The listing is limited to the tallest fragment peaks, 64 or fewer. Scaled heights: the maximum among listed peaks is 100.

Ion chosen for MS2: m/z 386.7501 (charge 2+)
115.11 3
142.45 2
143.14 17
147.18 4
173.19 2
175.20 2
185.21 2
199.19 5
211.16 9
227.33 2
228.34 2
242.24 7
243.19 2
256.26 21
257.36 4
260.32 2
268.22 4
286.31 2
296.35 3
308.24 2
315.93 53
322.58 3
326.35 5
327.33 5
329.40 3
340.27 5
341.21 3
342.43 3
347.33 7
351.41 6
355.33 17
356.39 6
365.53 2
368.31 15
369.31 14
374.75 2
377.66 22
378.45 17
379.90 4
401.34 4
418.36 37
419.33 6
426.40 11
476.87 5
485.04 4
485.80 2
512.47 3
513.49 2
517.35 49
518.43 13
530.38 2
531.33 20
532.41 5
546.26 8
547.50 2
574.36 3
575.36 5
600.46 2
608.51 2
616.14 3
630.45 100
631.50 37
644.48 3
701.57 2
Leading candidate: AALVASIK
P(correct): 0.99
Modified residues: none | Chemical formula: C35H65N9O10 | Calculated mass: 771.4854 Da | Mass error: +0.3 ppm | Matched intensity: 67% | Observed mass: 771.486 Da | Order not fixed by the main ion series: none
Fragment ions: 147.18 is y1 +K | 260.32 is y2 +I | 347.33 is y3 +S | 418.36 is y4 +A | 517.35 is y5 +V | 630.45 is y6 +L | 315.93 is y6 2+ | 701.57 is y7 +A | 143.14 is b2 +AA | 256.26 is b3 +L | 355.33 is b4 +V | 426.40 is b5 +A | 242.24 is y2-H2O | 401.34 is y4-NH3 | 608.51 is b7-H2O | 115.11 is a2 | 377.66 is p-H2O 2+ | 419.33 is y4 iso1 | 518.43 is y5 iso1 | 631.50 is y6 iso1

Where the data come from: Species in the dataset: Bathymodiolus thermophilus and Bathymodiolus azoricus. Recorded for this sample: material: gill tissue. The peptides result from digestion with trypsin. MS2 resolution: low (0.5 m/z tolerance).